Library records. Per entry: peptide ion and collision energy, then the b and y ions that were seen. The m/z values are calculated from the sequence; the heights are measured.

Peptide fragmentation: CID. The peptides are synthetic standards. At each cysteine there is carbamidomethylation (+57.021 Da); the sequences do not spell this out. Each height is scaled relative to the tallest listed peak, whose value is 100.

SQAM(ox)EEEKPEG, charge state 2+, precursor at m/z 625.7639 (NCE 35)
#1 205.082(2) "y2"
#2 216.098(31) "b2"
#3 280.140(1) "y5++"
#4 287.135(20) "b3"
#5 302.135(88) "y3"
#6 409.182(2) "y7++"
#7 430.230(72) "y4"
#8 434.170(18) "b4"
#9 475.200(5) "b8++"
#10 482.700(6) "y8++"
#11 518.219(50) "y9++"
#12 523.727(16) "b9++"
#13 559.272(97) "y5"
#14 563.213(17) "b5"
#15 582.248(38) "y10++"
#16 588.248(64) "b10++"
#17 688.315(30) "y6"
#18 692.256(18) "b6"
#19 817.357(44) "y7"
#20 821.298(62) "b7"
#21 949.393(83) "b8"
#22 964.393(43) "y8"
#23 1035.430(100) "y9"
#24 1046.446(1) "b9"

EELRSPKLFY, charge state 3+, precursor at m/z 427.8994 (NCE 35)
#1 182.081(100) "y1"
#2 329.150(12) "y2"
#3 528.278(6) "b4"
#4 550.809(19) "b9++"

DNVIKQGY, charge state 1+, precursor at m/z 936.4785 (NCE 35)
#1 329.146(33) "b3"
#2 367.161(4) "y3"
#3 442.230(36) "b4"
#4 495.256(42) "y4"
#5 570.325(6) "b5"
#6 608.340(21) "y5"
#7 698.383(94) "b6"
#8 707.409(6) "y6"
#9 755.405(36) "b7"
#10 821.452(100) "y7"

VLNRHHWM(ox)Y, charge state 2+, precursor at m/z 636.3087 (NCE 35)
#1 213.160(1) "b2"
#2 310.685(3) "b5++"
#3 329.117(15) "y2"
#4 379.214(9) "b6++"
#5 472.254(64) "b7++"
#6 483.304(17) "b4"
#7 515.196(35) "y3"
#8 530.232(13) "y7++"
#9 545.772(86) "b8++"
#10 586.775(16) "y8++"
#11 620.363(48) "b5"
#12 652.255(25) "y4"
#13 757.422(100) "b6"
#14 789.314(8) "y5"
#15 943.501(34) "b7"
#16 945.415(3) "y6"
#17 1059.458(7) "y7"

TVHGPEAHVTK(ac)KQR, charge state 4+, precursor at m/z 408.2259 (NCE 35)
#1 201.123(4) "b2"
#2 301.193(1) "y4++"
#3 313.523(4) "y7+++"
#4 337.202(27) "y8+++"
#5 338.182(5) "b3"
#6 346.672(9) "b7++"
#7 351.716(2) "y5++"
#8 395.204(9) "b4"
#9 401.251(7) "y6++"
#10 412.567(1) "y10+++"
#11 431.272(24) "y3"
#12 443.242(5) "b12+++"
#13 469.780(2) "y7++"
#14 477.260(100) "y12+++"
#15 505.299(4) "y8++"
#16 569.820(2) "y9++"
#17 618.346(2) "y10++"
#18 621.299(4) "b6"
#19 646.857(4) "y11++"
#20 702.426(1) "y5"

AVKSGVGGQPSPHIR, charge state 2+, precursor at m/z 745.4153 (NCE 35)
#1 288.203(3) "y2"
#2 299.208(3) "b3"
#3 386.240(5) "b4"
#4 425.262(3) "y3"
#5 443.261(3) "b5"
#6 522.315(24) "y4"
#7 524.288(4) "y10++"
#8 542.330(17) "b6"
#9 596.315(9) "y12++"
#10 599.351(6) "b7"
#11 609.347(5) "y5"
#12 656.373(5) "b8"
#13 658.359(1) "b14++"
#14 660.363(69) "y13++"
#15 706.399(100) "y6"
#16 709.897(6) "y14++"
#17 784.431(31) "b9"
#18 834.458(9) "y7"
#19 881.484(3) "b10"
#20 891.480(21) "y8"
#21 948.501(78) "y9"
#22 968.516(11) "b11"
#23 1047.569(11) "y10"
#24 1065.569(1) "b12"
#25 1104.591(27) "y11"
#26 1191.623(41) "y12"
#27 1202.628(4) "b13"
#28 1315.712(14) "b14"
#29 1319.718(3) "y13"

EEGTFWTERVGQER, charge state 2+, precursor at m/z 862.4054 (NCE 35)
#1 304.162(1) "y2"
#2 417.162(3) "b4"
#3 432.220(1) "y3"
#4 487.754(1) "y8++"
#5 489.242(11) "y4"
#6 564.230(1) "b5"
#7 580.794(3) "y9++"
#8 588.310(18) "y5"
#9 654.328(4) "y10++"
#10 704.852(5) "y11++"
#11 710.828(1) "b12++"
#12 733.363(100) "y12++"
#13 744.411(15) "y6"
#14 797.884(59) "y13++"
#15 980.400(1) "b8"
#16 1136.501(5) "b9"
#17 1160.581(1) "y9"
#18 1235.569(4) "b10"
#19 1292.591(3) "b11"
#20 1420.649(4) "b12"
#21 1549.692(21) "b13"

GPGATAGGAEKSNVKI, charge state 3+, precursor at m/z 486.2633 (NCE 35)
#1 155.081(6) "b2"
#2 212.103(4) "b3"
#3 260.197(3) "y2"
#4 283.140(12) "b4"
#5 344.721(1) "y6++"
#6 384.188(4) "b5"
#7 444.761(1) "y8++"
#8 449.225(8) "b11++"
#9 455.225(4) "b6"
#10 473.308(1) "y4"
#11 501.783(11) "y10++"
#12 537.301(18) "y11++"
#13 549.762(1) "b13++"
#14 560.340(4) "y5"
#15 569.268(2) "b8"
#16 587.825(64) "y12++"
#17 599.297(6) "b14++"
#18 623.344(19) "y13++"
#19 651.854(100) "y14++"
#20 663.344(7) "b15++"
#21 688.435(1) "y6"
#22 769.348(1) "b10"

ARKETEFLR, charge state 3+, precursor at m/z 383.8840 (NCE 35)
#1 175.119(8) "y1"
#2 218.139(2) "y3++"
#3 228.146(4) "b2"
#4 243.145(6) "b4++"
#5 288.203(13) "y2"
#6 293.669(5) "b5++"
#7 333.184(2) "y5++"
#8 356.240(8) "b3"
#9 358.190(12) "b6++"
#10 431.725(2) "b7++"
#11 435.271(45) "y3"
#12 461.753(100) "y7++"
#13 485.283(6) "b4"
#14 488.267(3) "b8++"
#15 564.314(14) "y4"
#16 586.331(1) "b5"
#17 665.362(3) "y5"
#18 715.373(1) "b6"